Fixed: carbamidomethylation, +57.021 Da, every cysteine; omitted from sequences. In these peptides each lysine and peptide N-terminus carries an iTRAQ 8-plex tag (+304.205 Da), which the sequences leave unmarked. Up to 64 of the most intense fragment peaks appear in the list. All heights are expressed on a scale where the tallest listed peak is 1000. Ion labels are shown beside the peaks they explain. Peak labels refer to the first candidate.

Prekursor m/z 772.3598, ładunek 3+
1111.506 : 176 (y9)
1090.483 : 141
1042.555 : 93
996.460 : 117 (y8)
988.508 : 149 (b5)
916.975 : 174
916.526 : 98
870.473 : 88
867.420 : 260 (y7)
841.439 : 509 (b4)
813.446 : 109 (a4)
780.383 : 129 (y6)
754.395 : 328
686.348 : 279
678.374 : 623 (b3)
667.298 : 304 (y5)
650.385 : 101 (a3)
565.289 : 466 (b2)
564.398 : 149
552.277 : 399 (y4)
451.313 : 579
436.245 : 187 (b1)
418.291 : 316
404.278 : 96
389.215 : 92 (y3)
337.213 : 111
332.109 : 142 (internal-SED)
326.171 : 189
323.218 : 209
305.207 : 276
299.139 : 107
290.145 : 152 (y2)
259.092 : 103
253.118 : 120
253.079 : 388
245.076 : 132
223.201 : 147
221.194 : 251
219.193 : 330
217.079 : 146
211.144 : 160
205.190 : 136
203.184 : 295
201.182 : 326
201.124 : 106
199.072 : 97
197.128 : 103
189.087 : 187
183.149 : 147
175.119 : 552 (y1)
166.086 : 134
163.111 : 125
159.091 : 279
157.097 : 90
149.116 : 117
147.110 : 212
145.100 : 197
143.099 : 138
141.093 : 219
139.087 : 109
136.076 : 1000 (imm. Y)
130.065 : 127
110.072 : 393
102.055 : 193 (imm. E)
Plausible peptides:
#1 MELYFSEDESLDYVDR: high
Elemental formula: C95[13C]7H151N22[15N]O36S
Theoretical neutral mass: 2314.0618 Da
Mass error: -1.8 ppm
Bond coverage: 14 of 15

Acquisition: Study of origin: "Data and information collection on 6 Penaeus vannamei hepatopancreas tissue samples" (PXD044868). Derived from Penaeus vannamei. Sample details: material: hepatopancreas; treatment: white spot syndrome virus infection; time: 12 h post infection. The proteins had been digested by trypsin. Tandem mass spectra were obtained on Q Exactive HF.